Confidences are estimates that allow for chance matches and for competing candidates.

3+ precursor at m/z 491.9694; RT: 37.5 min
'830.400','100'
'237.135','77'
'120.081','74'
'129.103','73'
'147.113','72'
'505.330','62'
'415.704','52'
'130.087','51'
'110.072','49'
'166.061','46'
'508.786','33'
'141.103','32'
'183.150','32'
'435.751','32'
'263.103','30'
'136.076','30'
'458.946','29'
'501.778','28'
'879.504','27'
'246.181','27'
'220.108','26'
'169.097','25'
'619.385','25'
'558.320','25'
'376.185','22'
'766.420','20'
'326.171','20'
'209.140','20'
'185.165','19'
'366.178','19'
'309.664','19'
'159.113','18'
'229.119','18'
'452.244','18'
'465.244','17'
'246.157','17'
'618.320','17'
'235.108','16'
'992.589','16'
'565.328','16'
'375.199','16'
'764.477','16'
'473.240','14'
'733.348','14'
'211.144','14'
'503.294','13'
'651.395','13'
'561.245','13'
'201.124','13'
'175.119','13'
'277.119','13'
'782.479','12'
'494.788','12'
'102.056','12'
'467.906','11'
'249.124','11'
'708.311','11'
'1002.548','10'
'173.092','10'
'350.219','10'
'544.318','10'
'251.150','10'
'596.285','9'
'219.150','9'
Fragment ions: y1 +K = 147.11 | y2 +V = 246.18 | y9++ = 505.33 | y11++ +LD = 619.39 | y12+++ +H = 458.95 | b2 +VH = 237.14 | b3 +L = 350.22 | b4 +D = 465.24 | b9 = 1002.55 | b9++ = 501.78 | b10++ +I = 558.32 | y1-H2O = 129.10 | y1-NH3 = 130.09 | b8-H2O++ = 435.75 | a2 = 209.14 | HLD internal = 366.18 | imm H = 110.07
Top hit: VHLDVRPANILVK 0.99
Monoisotopic mass: 1472.8827 Da
Error: +2.5 ppm
Bonds covered: 8 of 12
Source protein: Death-associated protein kinase 3-like (LOC116288077, A0A6P8H5A6)
Precursor neutral mass: 1472.886 Da
Specificity: one end was not made by the enzyme
Order not fixed by the main ion series: V5-N9

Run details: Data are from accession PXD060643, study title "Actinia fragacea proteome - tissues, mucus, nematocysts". The analysed material came from Actinia fragacea. Conditions of this sample: extract: SDT buffer protein extract, trypsin digest. The digesting enzyme was trypsin. Which instrument and fragmentation? Q Exactive HF and HCD.